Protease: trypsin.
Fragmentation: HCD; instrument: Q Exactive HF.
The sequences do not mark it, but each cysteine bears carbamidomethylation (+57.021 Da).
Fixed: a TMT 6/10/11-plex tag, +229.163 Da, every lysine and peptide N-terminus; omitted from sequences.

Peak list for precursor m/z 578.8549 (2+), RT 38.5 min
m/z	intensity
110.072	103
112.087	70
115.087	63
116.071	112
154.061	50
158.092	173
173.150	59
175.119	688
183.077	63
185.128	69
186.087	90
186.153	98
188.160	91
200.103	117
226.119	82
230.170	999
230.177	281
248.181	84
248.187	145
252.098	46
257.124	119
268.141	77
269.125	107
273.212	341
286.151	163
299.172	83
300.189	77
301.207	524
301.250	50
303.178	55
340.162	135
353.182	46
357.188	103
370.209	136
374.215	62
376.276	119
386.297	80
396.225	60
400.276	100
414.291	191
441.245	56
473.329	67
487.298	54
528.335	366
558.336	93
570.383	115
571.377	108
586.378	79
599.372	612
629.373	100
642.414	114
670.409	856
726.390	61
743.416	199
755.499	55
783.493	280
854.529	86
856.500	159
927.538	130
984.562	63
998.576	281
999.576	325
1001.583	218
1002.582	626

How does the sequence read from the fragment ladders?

For precursor m/z 578.8549 and charge 2+: neutral mass 1155.695 Da.

Take water plus a proton (19.018) as the start and read the y series from the C-terminus:
y1 175.119: +156.101 = R
y2 303.178: +128.059 = Q
y3 374.215: +71.037 = A
y4 487.298: +113.083 = L/I
y5 558.336: +71.038 = A
y6 629.373: +71.037 = A
y7 743.416: +114.043 = N
y8 856.500: +113.084 = L/I
Beyond the last y ion, up to the whole peptide (MH+): 300.20 = A with the terminal +229.16

From the N-terminus, the b series, with one proton (1.007) as its origin:
b1 301.207: +300.200 = A with the terminal +229.16
b2 414.291: +113.084 = L/I
b3 528.335: +114.044 = N
b4 599.372: +71.037 = A
b5 670.409: +71.037 = A
b6 783.493: +113.084 = L/I
b7 854.529: +71.036 = A
What is left from the last b ion to MH+ less water: 284.16 = possibly Q + R

The matched peptide is AINAALAQR, calculated mass 1155.693 Da. The ladders do not distinguish L from I.

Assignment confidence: 0.99
Peak labels: 112.087 [Imm-R-NH3], 158.092 [y1-NH3], 175.119 [y1], 185.128 [int. AL], 186.087 [int. NA], 200.103 [int. AQ], 230.170 [cleaved tag], 257.124 [int. NAA], 273.212 [a1], 286.151 [y2-NH3], 299.172 [int. INA], 301.207 [b1], 303.178 [y2], 357.188 [y3-NH3], 370.209 [int. INAA], 374.215 [y3], 386.297 [a2], 414.291 [b2], 487.298 [y4], 528.335 [b3], 558.336 [y5], 571.377 [a4], 599.372 [b4], 629.373 [y6], 642.414 [a5], 670.409 [b5], 726.390 [y7-NH3], 743.416 [y7], 755.499 [a6], 783.493 [b6], 854.529 [b7], 856.500 [y8]